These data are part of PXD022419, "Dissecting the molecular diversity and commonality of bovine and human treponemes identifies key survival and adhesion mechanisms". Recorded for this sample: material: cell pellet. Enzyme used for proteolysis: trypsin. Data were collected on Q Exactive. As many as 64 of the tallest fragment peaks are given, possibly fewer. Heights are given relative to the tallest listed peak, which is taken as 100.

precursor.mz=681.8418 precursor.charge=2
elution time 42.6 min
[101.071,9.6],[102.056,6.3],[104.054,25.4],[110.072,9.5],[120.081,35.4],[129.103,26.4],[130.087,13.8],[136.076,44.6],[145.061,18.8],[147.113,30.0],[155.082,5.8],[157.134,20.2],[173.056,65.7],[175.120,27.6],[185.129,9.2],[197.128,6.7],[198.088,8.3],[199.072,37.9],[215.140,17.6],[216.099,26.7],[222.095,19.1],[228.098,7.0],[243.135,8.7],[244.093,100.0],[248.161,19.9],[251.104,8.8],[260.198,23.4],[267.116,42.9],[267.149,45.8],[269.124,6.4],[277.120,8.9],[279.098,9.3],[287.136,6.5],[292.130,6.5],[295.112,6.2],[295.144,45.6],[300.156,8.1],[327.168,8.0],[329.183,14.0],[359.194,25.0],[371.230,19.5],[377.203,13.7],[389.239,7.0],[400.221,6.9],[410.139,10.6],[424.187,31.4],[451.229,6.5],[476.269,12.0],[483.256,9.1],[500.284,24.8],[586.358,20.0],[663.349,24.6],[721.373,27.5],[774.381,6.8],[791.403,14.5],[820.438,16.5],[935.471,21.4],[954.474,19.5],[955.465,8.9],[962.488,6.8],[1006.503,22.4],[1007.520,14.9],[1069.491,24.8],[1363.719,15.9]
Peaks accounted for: 147.113 = y1; 248.161 = y2; 377.203 = y3; 476.269 = y4; 721.373 = y7; 820.438 = y8; 935.471 = y9; 1006.503 = y10; 173.056 = b2; 244.093 = b3; 129.103 = y1-H2O; 130.087 = y1-NH3; 359.194 = y3-H2O; 145.061 = a2; 216.099 = a3; 300.156 = int IAD; 102.056 = immonium E
Peptide call: N(+0.98)GAIADVGSTVETK
Confidence in the match: 0.98
Calculated monoisotopic mass: 1361.6674 Da
Intensity explained: 36%
Source protein: Ig-like domain-containing protein (HMPREF9195_01375, A0AA87TGB8)
Position in protein: 746-759
Precursor neutral mass: 1361.669 Da
Order not fixed by the main ion series: N1-G2, G8-T10